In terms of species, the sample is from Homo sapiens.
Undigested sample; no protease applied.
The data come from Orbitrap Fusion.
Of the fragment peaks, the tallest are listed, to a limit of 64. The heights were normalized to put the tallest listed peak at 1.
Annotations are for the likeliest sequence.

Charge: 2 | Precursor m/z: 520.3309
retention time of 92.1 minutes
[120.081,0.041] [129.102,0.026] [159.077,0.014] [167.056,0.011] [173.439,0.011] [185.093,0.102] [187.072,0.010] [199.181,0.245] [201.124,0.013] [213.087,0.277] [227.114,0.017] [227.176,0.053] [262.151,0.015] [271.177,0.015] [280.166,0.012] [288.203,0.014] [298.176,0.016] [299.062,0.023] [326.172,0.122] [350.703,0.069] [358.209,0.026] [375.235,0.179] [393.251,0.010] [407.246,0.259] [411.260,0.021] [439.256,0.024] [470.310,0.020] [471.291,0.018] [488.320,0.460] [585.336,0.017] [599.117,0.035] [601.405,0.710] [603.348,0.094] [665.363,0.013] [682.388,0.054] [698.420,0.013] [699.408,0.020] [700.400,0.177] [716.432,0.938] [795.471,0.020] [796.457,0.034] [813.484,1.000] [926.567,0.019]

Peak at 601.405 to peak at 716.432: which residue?
The spacing of 115.027 matches aspartate (D), whose residue mass is 115.027.

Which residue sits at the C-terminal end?
L/I = leucine or isoleucine.

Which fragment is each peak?
288.203 y2 +RL, 375.235 y3 +S, 488.320 y4 +I, 601.405 y5 +I, 716.432 y6 +D, 813.484 y7 +P, 407.246 y7^2+, 926.567 y8 +L, 227.176 b2 +LL, 439.256 b4 +PD, 271.177 y2-NH3, 358.209 y3-NH3, 470.310 y4-H2O, 471.291 y4-NH3, 698.420 y6-H2O, 699.408 y6-NH3, 795.471 y7-H2O, 796.457 y7-NH3, 199.181 a2, 411.260 a4, 185.093 internal PD-CO, 201.124 internal IS, 213.087 internal PD, 326.172 internal LPD, 682.388 internal PDIISR

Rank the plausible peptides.
LLPDIISRL
Conf.: 99%

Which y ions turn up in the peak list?
y2, y3, y4, y5, y6, y7 and y8.

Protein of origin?
Condensin complex subunit 1 (NCAPD2, Q15021), residues 1166 to 1174.

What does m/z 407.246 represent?
For m/z 407.246, the assignment is y7^2+: the last 7 residues (PDIISRL), charge 2+.